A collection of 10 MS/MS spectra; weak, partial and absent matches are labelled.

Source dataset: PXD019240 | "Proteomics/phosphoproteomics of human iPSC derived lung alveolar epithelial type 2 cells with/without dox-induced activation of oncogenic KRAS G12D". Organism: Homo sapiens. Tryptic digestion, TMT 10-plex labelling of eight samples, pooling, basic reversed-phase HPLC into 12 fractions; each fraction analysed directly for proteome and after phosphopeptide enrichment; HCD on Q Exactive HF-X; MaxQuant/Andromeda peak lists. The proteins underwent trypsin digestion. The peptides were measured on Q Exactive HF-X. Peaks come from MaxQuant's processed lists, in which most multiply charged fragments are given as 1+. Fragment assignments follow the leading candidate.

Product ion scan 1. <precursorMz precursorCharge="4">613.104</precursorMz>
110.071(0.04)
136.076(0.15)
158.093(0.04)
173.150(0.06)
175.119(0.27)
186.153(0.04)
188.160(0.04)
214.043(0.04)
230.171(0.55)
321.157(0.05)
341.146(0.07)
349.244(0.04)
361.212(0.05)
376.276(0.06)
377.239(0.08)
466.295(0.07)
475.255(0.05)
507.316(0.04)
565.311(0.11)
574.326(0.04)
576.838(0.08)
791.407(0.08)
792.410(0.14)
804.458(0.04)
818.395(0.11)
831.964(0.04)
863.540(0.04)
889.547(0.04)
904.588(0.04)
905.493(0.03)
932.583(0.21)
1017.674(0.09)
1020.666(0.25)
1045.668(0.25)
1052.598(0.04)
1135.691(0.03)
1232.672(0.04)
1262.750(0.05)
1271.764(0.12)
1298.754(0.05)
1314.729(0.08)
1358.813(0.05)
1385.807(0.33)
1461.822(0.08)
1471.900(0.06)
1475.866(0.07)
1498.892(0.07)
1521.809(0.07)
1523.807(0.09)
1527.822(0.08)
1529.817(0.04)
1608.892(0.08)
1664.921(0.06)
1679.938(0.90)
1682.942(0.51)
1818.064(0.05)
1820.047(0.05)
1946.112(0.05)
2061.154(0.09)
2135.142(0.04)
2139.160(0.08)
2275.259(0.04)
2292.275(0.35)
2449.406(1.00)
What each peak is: y(1) +R = 175.119, b(9) = 1818.064, b(11) +EN = 2061.154, b(13) +LT = 2275.259, y(1)-17 = 158.093, parent = 2449.406, whole tag = 230.171
Shortlist:
* [TMT6plex]-LMK[TMT6plex]EK[TMT6plex]LEEEENLTR 0.60
* other 0.40
Measured neutral mass: 2448.387 Da

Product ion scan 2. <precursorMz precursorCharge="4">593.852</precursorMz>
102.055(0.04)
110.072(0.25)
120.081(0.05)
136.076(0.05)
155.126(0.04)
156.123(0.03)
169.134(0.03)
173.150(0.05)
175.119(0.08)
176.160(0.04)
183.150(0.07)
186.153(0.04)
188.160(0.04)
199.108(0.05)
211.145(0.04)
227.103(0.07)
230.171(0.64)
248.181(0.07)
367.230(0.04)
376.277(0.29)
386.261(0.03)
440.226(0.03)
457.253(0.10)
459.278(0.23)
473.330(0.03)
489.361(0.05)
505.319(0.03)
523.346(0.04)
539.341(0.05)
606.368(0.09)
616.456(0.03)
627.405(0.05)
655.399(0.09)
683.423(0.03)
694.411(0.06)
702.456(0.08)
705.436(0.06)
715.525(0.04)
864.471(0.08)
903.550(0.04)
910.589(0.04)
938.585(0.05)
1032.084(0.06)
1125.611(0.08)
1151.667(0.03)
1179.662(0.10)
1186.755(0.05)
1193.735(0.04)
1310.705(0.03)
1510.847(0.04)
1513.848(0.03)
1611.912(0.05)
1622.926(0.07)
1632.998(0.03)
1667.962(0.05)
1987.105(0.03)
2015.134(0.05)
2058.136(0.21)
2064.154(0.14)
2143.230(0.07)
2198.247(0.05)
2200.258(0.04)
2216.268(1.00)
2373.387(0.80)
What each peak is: y(1) +K[TMT6plex] = 376.277, y(2) +E = 505.319, y(3) +T = 606.368, y(4) +V = 705.436, y(6) +MK[TMT6plex] = 1193.735, b(4) = 903.550, b(6) +FE = 1179.662, b(7) +M = 1310.705, b(8) +K[TMT6plex] = 1667.962, a(2) = 616.456, a(3) = 715.525, a(6) = 1151.667, imm E = 102.055, imm F = 120.081, whole tag = 230.171
Shortlist:
* [TMT6plex]-GK[TMT6plex]VC[Carbamidomethyl]FEMK[TMT6plex]VTEK[TMT6plex] 0.90
Calculated mass: 2371.3779 Da | Intensity explained: 24% | From protein: Heterogeneous nuclear ribonucleoprotein U (HNRNPU, Q00839) | Measured neutral mass: 2371.379 Da | Stretches of unproven order: G1-C4, F5-E6

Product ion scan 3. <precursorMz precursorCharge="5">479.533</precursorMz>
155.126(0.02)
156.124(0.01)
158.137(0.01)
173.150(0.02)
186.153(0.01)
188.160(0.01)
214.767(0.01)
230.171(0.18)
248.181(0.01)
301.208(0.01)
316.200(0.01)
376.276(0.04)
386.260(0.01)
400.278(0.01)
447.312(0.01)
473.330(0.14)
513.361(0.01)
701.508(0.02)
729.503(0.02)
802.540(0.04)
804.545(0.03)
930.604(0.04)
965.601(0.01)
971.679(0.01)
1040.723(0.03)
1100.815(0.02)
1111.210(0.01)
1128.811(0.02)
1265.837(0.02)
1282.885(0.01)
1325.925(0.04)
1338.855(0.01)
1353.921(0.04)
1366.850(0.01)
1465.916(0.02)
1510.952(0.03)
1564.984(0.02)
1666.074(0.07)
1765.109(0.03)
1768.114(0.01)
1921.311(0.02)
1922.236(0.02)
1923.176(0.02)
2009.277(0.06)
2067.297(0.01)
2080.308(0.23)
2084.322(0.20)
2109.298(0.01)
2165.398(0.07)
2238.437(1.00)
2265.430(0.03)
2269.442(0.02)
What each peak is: y(1) +K[TMT6plex] = 376.276, y(2) +P = 473.330, y(5) +PLK[TMT6plex] = 1040.723, y(8) +PGA = 1265.837, b(1) +[TMT6plex]-A = 301.208, b(4) +K[TMT6plex]LK[TMT6plex] = 1128.811, b(6) +PG = 1282.885, b(7) +A = 1353.921, b(10) +PLK[TMT6plex] = 1921.311, a(4) = 1100.815, a(7) = 1325.925, whole tag = 230.171
Shortlist:
* [TMT6plex]-AK[TMT6plex]LK[TMT6plex]PGAPLK[TMT6plex]PK[TMT6plex] 0.90
Calculated mass: 2392.6272 Da | Intensity explained: 20% | From protein: Filamin-B (FLNB, O75369) | Measured neutral mass: 2392.629 Da | Stretches of unproven order: K2-K4, P5-G6, P8-K10

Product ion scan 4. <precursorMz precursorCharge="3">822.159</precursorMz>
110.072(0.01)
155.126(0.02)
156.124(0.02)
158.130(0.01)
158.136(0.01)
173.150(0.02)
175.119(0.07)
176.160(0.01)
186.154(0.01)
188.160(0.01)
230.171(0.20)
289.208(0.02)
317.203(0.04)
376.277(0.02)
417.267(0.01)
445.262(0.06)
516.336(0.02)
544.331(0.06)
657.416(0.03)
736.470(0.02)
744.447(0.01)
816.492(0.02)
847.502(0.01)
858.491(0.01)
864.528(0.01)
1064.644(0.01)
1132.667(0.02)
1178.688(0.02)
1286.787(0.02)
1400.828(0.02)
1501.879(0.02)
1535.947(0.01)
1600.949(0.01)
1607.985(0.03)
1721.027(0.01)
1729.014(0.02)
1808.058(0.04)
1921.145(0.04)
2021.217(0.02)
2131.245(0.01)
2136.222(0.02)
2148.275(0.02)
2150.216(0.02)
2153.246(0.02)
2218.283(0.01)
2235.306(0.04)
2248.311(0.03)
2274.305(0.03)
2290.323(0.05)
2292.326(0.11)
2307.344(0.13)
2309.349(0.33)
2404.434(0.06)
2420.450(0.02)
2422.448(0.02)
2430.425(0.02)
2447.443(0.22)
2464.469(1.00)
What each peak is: y(1) +R = 175.119, y(4) +GFK[TMT6plex] = 736.470, y(5) +Q = 864.528, y(7) +TV = 1064.644, y(8) +N = 1178.688, y(9) +K[TMT6plex] = 1535.947, y(11) +NA = 1721.027, y(12) +S = 1808.058, y(13) +I = 1921.145, y(15) +QV = 2148.275, b(1) +[TMT6plex]-S = 317.203, b(2) +Q = 445.262, b(3) +V = 544.331, b(4) +I = 657.416, b(5) +S = 744.447, b(6) +N = 858.491, b(8) +AK[TMT6plex] = 1286.787, b(9) +N = 1400.828, b(10) +T = 1501.879, b(11) +V = 1600.949, b(12) +Q = 1729.014, y(5)-17 = 847.502, y(15)-17 = 2131.245, a(1) = 289.208, a(2) = 417.267, a(3) = 516.336, parent-17^3+ = 816.492, parent = 2464.469, whole tag = 230.171
Shortlist:
* [TMT6plex]-SQVISNAK[TMT6plex]NTVQGFK[TMT6plex]R 0.99
Calculated mass: 2463.4530 Da | Intensity explained: 58% | From protein: Heat shock 70 kDa protein 4 (HSPA4, P34932) | Measured neutral mass: 2463.455 Da | Stretches of unproven order: G13-K15

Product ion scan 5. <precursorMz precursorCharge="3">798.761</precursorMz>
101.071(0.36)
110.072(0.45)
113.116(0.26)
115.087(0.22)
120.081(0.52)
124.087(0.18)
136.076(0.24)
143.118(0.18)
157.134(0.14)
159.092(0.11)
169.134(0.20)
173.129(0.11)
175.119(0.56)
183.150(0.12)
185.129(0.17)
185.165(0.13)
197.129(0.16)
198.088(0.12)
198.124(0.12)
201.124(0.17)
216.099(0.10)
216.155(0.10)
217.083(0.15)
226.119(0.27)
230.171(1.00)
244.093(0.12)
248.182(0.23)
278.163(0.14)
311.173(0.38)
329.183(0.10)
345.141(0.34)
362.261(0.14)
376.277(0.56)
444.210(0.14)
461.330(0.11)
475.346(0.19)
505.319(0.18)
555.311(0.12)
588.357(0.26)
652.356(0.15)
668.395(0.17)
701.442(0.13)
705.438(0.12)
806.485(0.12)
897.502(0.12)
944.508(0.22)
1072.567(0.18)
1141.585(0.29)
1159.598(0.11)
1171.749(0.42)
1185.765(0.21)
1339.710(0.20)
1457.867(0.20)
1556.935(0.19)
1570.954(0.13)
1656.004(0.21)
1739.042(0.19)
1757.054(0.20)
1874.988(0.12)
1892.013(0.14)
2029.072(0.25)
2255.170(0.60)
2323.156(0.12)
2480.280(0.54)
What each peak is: y(1) +K[TMT6plex] = 376.277, y(2) +E = 505.319, y(3) +M[Oxidation] = 652.356, b(3) +[TMT6plex]-SHT = 555.311, b(3)^2+ = 278.163, b(4) +L = 668.395, b(6) +EF = 944.508, b(7) +Q = 1072.567, b(8) +S = 1159.598, y(3)-64 = 588.357, y(4)-64 = 701.442, b(8)-18 = 1141.585, int(QSL-18) = 311.173, int(QSL) = 329.183, imm Q = 101.071, imm H = 110.072, imm F = 120.081, whole tag = 230.171
Shortlist:
* [TMT6plex]-SHTLEFQSLEDLIM[Oxidation]EK[TMT6plex] 0.99
Calculated mass: 2393.2554 Da | Intensity explained: 37% | From protein: Protein LRATD2 (LRATD2, Q96KN1) | Measured neutral mass: 2393.261 Da | Stretches of unproven order: S1-T3, E5-F6, L9-I13

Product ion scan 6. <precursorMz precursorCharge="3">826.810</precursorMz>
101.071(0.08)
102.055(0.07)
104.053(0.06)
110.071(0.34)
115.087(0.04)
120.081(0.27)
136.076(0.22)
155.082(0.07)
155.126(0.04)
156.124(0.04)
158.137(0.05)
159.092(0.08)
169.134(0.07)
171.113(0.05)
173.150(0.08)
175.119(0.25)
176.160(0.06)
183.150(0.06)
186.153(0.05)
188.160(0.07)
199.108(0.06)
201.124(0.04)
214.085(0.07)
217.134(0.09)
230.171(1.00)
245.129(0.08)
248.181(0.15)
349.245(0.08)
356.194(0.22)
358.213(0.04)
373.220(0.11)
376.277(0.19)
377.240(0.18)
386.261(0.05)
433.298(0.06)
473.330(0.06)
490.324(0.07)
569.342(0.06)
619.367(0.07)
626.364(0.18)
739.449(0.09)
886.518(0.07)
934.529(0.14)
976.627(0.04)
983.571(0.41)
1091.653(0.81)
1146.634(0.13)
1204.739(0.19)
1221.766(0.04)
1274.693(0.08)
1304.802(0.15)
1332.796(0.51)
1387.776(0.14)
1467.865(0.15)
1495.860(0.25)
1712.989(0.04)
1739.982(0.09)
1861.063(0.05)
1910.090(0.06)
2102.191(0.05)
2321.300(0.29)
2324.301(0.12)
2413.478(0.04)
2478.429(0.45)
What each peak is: y(1) +R = 175.119, y(3) +PT = 373.220, y(5) +PV = 569.342, y(6) +G = 626.364, y(7) +L = 739.449, y(8) +F = 886.518, y(9) +P = 983.571, y(10) +Y = 1146.634, y(11) +Q = 1274.693, y(12) +I = 1387.776, y(16) = 2102.191, b(1) +[TMT6plex]-F = 377.240, b(2) +I = 490.324, b(3) +E = 619.367, b(4) +K[TMT6plex] = 976.627, b(5) +D = 1091.653, b(6) +I = 1204.739, b(7) +Q = 1332.796, b(8) +Y = 1495.860, b(10) +PF = 1739.982, b(12) +LG = 1910.090, y(3)-17 = 356.194, a(1) = 349.245, a(7) = 1304.802, a(8) = 1467.865, parent = 2478.429, int(GP) = 155.082, int(LG) = 171.113, int(PT) = 199.108, int(PF-28) = 217.134, int(PF) = 245.129, int(PFL) = 358.213, imm Q = 101.071, imm E = 102.055, imm F = 120.081, imm Y = 136.076, whole tag = 230.171
Shortlist:
* [TMT6plex]-FIEK[TMT6plex]DIQYPFLGPVPTR 0.99
Calculated mass: 2477.4088 Da | Intensity explained: 74% | From protein: N-alpha-acetyltransferase 25, NatB auxiliary subunit (NAA25, Q14CX7) | Measured neutral mass: 2477.408 Da | Stretches of unproven order: P13-V14, P15-T16

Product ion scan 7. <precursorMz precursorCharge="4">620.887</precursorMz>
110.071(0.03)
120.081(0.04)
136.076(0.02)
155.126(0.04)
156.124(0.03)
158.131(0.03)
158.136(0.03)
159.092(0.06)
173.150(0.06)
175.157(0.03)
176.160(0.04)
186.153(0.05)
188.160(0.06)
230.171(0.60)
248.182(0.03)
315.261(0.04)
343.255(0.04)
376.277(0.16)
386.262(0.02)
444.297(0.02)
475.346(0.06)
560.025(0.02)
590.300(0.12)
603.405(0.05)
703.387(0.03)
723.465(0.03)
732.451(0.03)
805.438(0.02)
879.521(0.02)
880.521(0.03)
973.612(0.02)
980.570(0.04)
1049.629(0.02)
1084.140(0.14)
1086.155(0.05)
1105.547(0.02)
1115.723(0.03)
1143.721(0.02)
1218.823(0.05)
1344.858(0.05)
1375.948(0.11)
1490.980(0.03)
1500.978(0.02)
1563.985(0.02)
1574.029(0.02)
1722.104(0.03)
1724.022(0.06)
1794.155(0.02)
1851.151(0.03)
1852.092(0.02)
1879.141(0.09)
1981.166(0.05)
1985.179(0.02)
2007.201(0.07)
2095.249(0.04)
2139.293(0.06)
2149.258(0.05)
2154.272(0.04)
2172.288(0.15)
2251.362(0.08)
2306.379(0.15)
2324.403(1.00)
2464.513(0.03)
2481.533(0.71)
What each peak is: y(1) +K[TMT6plex] = 376.277, y(2) +V = 475.346, y(3) +Q = 603.405, y(4) +E = 732.451, y(5) +F = 879.521, y(6) +T = 980.570, y(11) = 1724.022, b(1) +[TMT6plex]-I = 343.255, b(5) = 973.612, b(7) +GL = 1143.721, b(8) +K[TMT6plex] = 1500.978, a(1) = 315.261, a(7) = 1115.723, imm F = 120.081, whole tag = 230.171
Shortlist:
* [TMT6plex]-IGK[TMT6plex]ESGLK[TMT6plex]TFEQVK[TMT6plex] 0.90
Calculated mass: 2479.5185 Da | Intensity explained: 24% | From protein: Long-chain-fatty-acid--CoA ligase 5 (ACSL5, Q9ULC5) | Measured neutral mass: 2479.519 Da | Stretches of unproven order: G2-K3, E4-S5, G6-L7

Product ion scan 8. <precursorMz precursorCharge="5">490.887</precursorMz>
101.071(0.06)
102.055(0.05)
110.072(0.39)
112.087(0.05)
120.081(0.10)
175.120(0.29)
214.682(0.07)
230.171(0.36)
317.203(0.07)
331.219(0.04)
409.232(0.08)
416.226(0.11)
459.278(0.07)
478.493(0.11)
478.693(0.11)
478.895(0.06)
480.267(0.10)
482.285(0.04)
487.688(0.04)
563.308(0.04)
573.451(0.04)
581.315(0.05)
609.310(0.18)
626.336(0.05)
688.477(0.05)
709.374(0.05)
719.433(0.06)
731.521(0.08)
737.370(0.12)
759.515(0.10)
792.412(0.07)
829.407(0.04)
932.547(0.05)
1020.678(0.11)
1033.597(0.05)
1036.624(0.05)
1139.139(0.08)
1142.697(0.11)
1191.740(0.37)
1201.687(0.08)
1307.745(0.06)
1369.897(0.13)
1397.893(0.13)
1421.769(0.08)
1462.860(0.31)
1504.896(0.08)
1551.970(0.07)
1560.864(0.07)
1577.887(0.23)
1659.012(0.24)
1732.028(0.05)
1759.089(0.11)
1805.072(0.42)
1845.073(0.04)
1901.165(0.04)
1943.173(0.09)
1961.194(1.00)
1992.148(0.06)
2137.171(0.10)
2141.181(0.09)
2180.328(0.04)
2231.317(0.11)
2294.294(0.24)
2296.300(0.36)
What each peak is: y(1) +R = 175.120, y(4) +PGS = 416.226, y(11) = 1659.012, y(13) +AD = 1845.073, y(14) +F = 1992.148, b(1) +[TMT6plex]-T = 331.219, b(2) +Q = 459.278, b(5) +FAD = 792.412, imm Q = 101.071, imm R-17 = 112.087, imm F = 120.081, whole tag = 230.171
Shortlist:
* [TMT6plex]-TQFADSK[TMT6plex]K[TMT6plex]TPSRPGSR 0.90
Calculated mass: 2449.4010 Da | Intensity explained: 18% | From protein: Dystonin (DST, Q03001) | Measured neutral mass: 2449.399 Da | Stretches of unproven order: A4-D5, S6-R12, P13-S15

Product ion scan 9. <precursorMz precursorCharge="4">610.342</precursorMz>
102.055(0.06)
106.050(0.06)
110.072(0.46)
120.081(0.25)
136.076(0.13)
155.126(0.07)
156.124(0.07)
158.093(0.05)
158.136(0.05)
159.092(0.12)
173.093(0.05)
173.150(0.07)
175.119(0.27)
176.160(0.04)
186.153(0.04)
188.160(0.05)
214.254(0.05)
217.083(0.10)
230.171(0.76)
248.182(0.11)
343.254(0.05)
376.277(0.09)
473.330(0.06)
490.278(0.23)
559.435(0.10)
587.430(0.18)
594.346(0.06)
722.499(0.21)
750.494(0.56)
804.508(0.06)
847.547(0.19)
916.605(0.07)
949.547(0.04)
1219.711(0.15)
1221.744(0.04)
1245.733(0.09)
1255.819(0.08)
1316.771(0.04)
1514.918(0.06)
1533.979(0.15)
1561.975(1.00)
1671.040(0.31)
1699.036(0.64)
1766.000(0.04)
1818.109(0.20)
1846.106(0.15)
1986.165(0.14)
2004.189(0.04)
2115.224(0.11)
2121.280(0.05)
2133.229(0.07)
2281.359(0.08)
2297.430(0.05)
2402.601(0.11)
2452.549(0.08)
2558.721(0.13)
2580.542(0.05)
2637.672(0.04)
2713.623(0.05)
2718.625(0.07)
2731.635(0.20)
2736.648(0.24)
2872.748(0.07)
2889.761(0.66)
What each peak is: y(1) +S = 106.050, b(1) +[TMT6plex]-K[TMT6plex] = 587.430, b(2) +Y = 750.494, b(3) +P = 847.547, b(7) = 1561.975, b(8) +H = 1699.036, b(9) +F = 1846.106, b(11) +WT = 2133.229, y(2)-18 = 217.083, b(6)-17^2+ = 594.346, b(11)-18 = 2115.224, a(1) = 559.435, a(2) = 722.499, a(7) = 1533.979, a(8) = 1671.040, a(9) = 1818.109, int(TA) = 173.093, int(PPPYK[TMT6plex]H) = 949.547, imm E = 102.055, imm H = 110.072, imm F = 120.081, imm Y = 136.076, imm W = 159.092, whole tag = 230.171
Shortlist:
* [TMT6plex]-K[TMT6plex]YPPPYK[TMT6plex]HFWTAES 0.99
Calculated mass: 2437.3403 Da | Intensity explained: 60% | From protein: Isoform 2 of Ubiquitin-associated protein 2-like (UBAP2L, Q14157-1) | Measured neutral mass: 2437.339 Da | Stretches of unproven order: P4-K7, W10-T11, A12-E13

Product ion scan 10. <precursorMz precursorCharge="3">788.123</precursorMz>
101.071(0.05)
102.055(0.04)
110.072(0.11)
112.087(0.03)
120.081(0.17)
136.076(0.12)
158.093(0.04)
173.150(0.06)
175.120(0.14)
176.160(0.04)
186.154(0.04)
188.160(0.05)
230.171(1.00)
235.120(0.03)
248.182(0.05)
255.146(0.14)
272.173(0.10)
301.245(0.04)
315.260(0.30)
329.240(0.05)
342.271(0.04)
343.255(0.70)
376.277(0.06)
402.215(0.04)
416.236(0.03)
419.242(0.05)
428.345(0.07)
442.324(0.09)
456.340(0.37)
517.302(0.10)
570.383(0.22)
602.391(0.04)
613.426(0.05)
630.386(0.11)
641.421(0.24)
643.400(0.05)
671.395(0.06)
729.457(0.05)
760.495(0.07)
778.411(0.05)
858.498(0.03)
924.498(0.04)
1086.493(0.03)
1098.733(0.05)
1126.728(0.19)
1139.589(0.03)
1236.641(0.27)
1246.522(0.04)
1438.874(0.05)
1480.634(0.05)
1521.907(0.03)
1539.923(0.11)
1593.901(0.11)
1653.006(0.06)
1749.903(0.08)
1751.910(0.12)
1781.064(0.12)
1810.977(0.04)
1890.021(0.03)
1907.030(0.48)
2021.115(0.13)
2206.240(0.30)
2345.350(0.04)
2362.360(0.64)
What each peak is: y(1) +R = 175.120, y(2) +P = 272.173, y(3) +F = 419.242, y(7) = 924.498, y(9) +SQ = 1139.589, y(10) +P = 1236.641, y(11) +K[TMT6plex] = 1593.901, y(14) +PSE = 1907.030, b(1) +[TMT6plex]-I = 343.255, b(2) +I = 456.340, b(6) = 1126.728, b(9) +PSQ = 1438.874, b(10) +T = 1539.923, b(11) +L = 1653.006, b(12) +Q = 1781.064, y(1)-17 = 158.093, y(2)-17 = 255.146, y(3)-17 = 402.215, b(10)-18 = 1521.907, a(1) = 315.260, a(2) = 428.345, a(6) = 1098.733, parent = 2362.360, int(PSEK[TMT6plex]) = 671.395, imm Q = 101.071, imm E = 102.055, imm R-17 = 112.087, imm F = 120.081, imm Y = 136.076, whole tag = 230.171
Shortlist:
* [TMT6plex]-IIPSEK[TMT6plex]PSQTLQYFPR 0.99
Calculated mass: 2361.3462 Da | Intensity explained: 69% | From protein: B-cell CLL/lymphoma 9 protein (BCL9, O00512) | Measured neutral mass: 2361.347 Da | Stretches of unproven order: P3-E5, S8-Q9